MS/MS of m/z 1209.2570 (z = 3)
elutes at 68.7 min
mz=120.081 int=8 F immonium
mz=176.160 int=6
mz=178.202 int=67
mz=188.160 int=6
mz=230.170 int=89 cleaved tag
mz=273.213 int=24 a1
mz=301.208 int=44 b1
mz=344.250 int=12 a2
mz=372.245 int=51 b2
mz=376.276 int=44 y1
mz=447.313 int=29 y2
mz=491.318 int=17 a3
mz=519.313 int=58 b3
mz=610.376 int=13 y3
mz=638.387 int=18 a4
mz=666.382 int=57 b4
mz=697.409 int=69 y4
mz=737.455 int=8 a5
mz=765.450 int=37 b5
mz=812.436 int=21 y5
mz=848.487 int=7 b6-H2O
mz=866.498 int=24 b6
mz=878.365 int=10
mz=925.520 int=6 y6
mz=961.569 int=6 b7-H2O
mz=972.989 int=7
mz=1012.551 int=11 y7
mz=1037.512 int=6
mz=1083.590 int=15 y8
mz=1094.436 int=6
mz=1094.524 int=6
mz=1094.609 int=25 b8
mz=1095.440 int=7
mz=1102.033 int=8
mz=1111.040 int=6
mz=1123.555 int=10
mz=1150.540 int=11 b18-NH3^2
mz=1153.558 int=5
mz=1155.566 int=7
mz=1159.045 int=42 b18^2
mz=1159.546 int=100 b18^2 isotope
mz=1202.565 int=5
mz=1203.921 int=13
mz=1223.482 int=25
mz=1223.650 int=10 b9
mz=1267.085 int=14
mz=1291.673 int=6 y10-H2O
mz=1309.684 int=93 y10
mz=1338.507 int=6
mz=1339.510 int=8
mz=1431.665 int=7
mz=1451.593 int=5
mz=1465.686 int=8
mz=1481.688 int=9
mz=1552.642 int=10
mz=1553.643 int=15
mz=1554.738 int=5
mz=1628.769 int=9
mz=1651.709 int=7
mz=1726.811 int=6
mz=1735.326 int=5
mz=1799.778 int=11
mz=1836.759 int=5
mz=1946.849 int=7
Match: [+229.1629]-AAFFVTLDESEQGYREEDPEASIDSYAK[+229.1629] 99%
Matched intensity: 74%; Taxon: Mus musculus; Measured neutral mass: 3624.749 Da; Residues whose order the peaks leave open: L7-D8, S10-D18, P19-E20

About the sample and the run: Organism: Mus musculus. Recorded for this sample: run type: fraction series; material: liver; genotype: Hlcs floxed; time: 24 h fasted; tmt mix: eGFP-injected control and iCre-injected Hlcs liver knockout; fraction: 3. The peptides result from digestion with trypsin. The mass spectrometer used was Orbitrap Fusion Lumos, with HCD as the fragmentation method.